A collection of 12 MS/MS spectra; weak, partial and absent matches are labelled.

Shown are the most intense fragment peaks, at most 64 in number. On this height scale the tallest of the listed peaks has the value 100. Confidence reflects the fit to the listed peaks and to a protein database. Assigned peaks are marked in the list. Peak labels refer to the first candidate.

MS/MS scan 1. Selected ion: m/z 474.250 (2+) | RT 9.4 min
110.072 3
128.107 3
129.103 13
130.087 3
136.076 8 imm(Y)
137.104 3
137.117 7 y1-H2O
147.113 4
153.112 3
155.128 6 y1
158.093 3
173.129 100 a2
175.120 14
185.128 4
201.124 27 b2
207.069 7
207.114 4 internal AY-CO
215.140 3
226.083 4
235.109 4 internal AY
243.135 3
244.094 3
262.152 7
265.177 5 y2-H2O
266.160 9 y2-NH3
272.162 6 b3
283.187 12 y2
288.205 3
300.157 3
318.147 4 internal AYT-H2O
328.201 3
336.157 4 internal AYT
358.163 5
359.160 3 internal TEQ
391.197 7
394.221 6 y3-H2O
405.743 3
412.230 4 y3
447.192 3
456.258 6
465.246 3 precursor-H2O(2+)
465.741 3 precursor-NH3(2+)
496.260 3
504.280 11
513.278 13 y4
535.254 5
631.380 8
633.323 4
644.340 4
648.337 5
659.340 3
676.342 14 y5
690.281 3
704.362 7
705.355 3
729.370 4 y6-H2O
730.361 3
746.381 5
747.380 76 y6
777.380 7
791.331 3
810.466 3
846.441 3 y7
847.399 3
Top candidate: TVAYTEQK(+8) 99%
Elemental formula: C35[13C]6H66N8[15N]2O15
Calculated monoisotopic mass: 946.4851 Da
Order not shown by the fragments: none

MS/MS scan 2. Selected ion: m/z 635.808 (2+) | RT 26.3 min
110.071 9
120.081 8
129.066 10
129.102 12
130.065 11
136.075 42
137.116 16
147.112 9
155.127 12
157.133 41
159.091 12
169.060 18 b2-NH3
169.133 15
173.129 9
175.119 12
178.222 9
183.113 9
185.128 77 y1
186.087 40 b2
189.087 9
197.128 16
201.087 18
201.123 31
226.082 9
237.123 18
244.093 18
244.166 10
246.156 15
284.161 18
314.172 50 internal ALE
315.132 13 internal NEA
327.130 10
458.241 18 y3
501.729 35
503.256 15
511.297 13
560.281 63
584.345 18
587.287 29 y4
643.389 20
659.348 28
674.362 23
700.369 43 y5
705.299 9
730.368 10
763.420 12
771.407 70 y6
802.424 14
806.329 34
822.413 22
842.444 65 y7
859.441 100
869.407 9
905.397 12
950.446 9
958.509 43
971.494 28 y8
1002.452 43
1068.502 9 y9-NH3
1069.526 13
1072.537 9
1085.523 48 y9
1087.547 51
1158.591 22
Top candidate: GQNEAALEC(cam)LR(+10) 99%
Elemental formula: C44[13C]6H85N13[15N]4O19S
Calculated monoisotopic mass: 1269.6011 Da
Order not shown by the fragments: G1-Q2, C9-L10

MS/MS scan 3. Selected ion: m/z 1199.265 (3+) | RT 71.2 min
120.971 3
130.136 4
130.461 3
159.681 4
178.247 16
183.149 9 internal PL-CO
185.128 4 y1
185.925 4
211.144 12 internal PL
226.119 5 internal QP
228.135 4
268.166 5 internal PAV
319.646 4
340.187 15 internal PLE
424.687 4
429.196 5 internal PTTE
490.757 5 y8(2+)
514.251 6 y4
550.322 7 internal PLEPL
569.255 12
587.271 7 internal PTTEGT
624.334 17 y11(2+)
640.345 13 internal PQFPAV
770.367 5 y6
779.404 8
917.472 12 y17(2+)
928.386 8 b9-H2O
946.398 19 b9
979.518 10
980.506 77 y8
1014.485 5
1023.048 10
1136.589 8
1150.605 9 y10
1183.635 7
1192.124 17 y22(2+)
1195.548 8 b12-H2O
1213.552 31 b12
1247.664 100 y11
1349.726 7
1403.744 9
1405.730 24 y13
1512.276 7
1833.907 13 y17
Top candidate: GDGESQPQFPAVPLEPLPTTEGTPGLPLQQAEER(+10) 90%
Elemental formula: C151[13C]6H245N37[15N]4O55
Calculated monoisotopic mass: 3594.7717 Da
Order not shown by the fragments: G1-F9, P10-V12, P13-L17, P18-E21, G22-T23, G25-L26, P27-L28, A31-E33

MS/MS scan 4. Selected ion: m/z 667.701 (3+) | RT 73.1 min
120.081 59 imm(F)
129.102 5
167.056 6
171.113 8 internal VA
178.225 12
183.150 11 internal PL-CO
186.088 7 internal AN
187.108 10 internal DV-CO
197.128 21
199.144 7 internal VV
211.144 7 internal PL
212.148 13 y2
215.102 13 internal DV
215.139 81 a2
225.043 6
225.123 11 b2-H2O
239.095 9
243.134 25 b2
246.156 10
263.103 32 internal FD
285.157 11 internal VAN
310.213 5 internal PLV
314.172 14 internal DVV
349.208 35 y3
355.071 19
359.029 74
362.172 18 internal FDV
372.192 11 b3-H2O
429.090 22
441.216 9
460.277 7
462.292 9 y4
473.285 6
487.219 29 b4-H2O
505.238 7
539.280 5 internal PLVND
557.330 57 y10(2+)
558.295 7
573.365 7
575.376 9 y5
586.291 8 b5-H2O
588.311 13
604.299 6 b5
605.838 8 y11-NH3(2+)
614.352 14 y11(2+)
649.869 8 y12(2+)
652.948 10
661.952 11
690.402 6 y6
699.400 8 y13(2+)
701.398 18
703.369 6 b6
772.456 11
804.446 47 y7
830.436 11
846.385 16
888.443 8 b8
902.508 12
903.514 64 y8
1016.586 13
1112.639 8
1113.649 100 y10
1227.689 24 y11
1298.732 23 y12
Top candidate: ELFDVVANPLVNDLIHGK(+8) 99%
Elemental formula: C85[13C]6H145N21[15N]2O27
Calculated monoisotopic mass: 2000.0822 Da
Order not shown by the fragments: E1-L2, F3-V5, P9-L10, G17-K18

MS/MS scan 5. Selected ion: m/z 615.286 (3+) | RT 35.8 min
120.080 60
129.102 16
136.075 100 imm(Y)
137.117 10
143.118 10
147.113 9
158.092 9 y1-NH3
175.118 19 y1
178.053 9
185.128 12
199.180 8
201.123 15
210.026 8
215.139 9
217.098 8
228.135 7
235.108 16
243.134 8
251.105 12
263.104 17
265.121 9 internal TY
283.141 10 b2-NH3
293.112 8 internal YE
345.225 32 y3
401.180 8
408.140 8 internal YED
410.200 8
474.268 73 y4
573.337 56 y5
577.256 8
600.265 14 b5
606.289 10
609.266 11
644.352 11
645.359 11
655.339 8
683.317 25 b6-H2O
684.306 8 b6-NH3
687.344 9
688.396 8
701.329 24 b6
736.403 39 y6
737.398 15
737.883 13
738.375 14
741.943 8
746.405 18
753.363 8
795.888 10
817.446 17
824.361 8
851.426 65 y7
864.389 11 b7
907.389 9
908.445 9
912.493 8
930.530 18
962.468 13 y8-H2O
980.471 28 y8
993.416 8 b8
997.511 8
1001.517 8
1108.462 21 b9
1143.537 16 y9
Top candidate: (cam)-NKDQGTYEDYVEGLR 45%; alternatively NK(cam)DQGTYEDYVEGLR 25%

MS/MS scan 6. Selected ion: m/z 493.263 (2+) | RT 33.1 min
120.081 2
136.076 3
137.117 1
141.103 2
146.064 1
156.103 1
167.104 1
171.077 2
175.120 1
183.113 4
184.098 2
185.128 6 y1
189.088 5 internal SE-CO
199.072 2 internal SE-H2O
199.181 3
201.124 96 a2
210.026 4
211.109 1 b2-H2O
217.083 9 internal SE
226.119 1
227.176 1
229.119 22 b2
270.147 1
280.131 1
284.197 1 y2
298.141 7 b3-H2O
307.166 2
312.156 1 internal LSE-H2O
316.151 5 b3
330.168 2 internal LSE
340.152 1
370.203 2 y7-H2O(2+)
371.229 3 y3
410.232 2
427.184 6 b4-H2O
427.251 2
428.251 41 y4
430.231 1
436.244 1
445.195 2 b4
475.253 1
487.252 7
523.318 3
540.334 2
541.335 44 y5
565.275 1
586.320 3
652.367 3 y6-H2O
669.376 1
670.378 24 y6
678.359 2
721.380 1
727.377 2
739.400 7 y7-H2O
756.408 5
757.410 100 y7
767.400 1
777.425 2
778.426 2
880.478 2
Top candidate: DLSELGSVR(+10) 99%
Elemental formula: C34[13C]6H70N8[15N]4O16
Calculated monoisotopic mass: 984.5115 Da
Order not shown by the fragments: D1-L2

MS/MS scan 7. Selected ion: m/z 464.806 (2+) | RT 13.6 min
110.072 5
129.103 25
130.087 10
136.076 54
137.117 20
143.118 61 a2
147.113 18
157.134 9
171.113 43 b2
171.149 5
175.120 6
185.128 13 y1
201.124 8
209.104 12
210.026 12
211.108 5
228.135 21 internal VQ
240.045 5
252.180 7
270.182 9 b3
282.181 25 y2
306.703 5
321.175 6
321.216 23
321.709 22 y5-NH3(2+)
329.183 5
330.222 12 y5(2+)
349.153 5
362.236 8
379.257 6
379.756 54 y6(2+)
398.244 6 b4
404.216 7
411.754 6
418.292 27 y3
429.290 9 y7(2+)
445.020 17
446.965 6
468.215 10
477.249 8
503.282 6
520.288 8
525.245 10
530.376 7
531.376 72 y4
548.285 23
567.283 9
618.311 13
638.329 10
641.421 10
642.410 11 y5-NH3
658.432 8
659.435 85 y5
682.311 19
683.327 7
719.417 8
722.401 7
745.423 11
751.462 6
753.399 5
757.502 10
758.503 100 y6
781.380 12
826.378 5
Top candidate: AVVQLK(+8)PR(+10) 99%
Elemental formula: C29[13C]12H75N7[15N]6O10
Calculated monoisotopic mass: 927.5985 Da
Order not shown by the fragments: none

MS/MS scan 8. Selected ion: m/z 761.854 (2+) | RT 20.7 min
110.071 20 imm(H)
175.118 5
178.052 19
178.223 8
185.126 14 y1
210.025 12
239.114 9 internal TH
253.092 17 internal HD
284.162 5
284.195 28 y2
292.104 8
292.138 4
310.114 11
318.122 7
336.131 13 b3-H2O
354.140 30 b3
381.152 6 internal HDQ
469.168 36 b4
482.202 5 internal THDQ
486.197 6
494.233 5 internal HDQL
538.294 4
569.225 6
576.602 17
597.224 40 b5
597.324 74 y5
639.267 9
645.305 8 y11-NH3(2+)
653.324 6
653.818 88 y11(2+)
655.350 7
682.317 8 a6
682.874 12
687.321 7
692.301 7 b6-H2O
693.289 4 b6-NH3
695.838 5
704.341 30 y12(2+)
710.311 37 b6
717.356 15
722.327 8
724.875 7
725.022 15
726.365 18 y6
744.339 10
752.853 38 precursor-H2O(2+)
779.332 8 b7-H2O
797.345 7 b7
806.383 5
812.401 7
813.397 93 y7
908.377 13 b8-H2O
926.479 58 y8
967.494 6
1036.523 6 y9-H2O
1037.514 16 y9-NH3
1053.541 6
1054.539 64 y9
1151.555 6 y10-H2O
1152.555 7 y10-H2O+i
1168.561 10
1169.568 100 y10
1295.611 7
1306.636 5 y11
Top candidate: DTHDQLSEPSEVR(+10) 99%
Elemental formula: C55[13C]6H97N15[15N]4O26
Calculated monoisotopic mass: 1521.6935 Da
Order not shown by the fragments: P9-E11

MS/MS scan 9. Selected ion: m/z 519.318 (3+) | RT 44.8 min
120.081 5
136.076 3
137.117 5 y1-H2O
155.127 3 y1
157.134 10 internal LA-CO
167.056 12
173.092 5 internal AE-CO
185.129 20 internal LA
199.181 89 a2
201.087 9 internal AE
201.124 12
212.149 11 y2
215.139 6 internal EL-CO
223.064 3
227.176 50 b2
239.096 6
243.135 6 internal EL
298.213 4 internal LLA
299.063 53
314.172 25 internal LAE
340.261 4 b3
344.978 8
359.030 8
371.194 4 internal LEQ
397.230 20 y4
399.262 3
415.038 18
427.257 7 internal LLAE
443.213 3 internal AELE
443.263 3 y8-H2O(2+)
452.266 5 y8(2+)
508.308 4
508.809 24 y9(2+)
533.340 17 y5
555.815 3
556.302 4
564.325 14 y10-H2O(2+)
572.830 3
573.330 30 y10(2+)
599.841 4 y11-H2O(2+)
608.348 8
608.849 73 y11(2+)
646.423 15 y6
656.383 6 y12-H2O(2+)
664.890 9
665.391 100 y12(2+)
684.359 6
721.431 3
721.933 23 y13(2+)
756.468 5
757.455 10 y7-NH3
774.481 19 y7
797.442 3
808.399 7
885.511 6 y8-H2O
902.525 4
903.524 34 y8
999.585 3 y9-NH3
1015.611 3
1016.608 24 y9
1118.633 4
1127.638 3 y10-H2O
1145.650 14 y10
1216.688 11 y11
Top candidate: ILLAELEQLK(+8)GQGK(+8) 99%
Elemental formula: C57[13C]12H122N14[15N]4O21
Calculated monoisotopic mass: 1554.9316 Da
Order not shown by the fragments: G11-Q12

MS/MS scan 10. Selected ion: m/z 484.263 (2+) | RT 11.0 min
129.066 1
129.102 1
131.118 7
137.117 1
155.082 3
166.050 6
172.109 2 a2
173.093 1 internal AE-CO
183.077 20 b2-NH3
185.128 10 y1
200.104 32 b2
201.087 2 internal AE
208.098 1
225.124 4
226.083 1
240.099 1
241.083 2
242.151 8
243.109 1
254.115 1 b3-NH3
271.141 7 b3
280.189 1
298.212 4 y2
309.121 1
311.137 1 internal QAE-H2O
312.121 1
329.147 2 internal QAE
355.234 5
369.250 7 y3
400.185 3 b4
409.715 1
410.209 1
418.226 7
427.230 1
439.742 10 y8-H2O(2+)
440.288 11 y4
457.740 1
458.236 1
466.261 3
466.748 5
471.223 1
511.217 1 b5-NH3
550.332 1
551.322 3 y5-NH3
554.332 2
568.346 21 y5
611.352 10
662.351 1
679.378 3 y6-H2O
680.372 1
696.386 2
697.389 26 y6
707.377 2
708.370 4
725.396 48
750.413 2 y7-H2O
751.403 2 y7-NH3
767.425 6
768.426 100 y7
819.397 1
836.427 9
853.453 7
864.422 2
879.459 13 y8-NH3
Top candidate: AQAEQAALR(+10) 99%
Elemental formula: C33[13C]6H68N10[15N]4O14
Calculated monoisotopic mass: 966.5122 Da
Order not shown by the fragments: A1-Q2

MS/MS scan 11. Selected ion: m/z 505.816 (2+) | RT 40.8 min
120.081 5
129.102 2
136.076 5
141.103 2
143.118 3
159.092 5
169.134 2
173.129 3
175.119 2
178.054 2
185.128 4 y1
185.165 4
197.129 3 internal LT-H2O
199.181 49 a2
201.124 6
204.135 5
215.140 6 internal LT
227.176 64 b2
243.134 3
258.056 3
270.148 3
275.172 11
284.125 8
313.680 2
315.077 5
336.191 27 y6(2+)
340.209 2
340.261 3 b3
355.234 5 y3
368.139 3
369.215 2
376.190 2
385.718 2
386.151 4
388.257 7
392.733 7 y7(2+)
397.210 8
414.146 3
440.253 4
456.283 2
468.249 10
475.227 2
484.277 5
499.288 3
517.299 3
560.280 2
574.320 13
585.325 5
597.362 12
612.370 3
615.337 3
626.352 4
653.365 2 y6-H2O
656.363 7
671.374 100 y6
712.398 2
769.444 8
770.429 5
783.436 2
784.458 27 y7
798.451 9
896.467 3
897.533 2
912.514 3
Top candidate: ILLTSQIGR(+10) 75%

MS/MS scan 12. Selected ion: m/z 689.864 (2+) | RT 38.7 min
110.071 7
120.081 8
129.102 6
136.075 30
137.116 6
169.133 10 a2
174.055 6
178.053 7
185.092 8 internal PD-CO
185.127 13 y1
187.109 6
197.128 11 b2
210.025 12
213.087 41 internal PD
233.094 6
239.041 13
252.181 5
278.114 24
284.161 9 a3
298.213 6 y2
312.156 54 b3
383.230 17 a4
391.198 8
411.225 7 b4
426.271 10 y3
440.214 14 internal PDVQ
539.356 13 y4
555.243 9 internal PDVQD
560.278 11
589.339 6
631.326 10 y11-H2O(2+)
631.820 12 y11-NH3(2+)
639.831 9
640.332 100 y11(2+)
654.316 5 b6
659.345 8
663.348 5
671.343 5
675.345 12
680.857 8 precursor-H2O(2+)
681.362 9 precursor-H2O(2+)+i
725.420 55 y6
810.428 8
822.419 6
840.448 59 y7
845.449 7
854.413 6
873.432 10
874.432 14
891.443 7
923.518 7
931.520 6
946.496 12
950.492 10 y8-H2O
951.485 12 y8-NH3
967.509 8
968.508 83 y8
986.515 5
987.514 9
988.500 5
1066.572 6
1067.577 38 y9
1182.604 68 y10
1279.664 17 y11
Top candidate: VPDVQDGELQLR(+10) 99%
Elemental formula: C52[13C]6H97N13[15N]4O21
Calculated monoisotopic mass: 1377.7128 Da
Order not shown by the fragments: G7-E8

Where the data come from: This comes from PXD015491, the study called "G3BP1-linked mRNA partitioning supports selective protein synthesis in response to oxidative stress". Material from Homo sapiens was analysed. Experimental condition: strain: PC-3; material: cells; extract: streptavidin pull-down of APEX-biotinylated proteins; silac mix: light empty-vector APEX control and heavy APEX-G3BP1. Cleavage enzyme: trypsin. Recorded with HCD fragmentation (instrument: Orbitrap Fusion Lumos).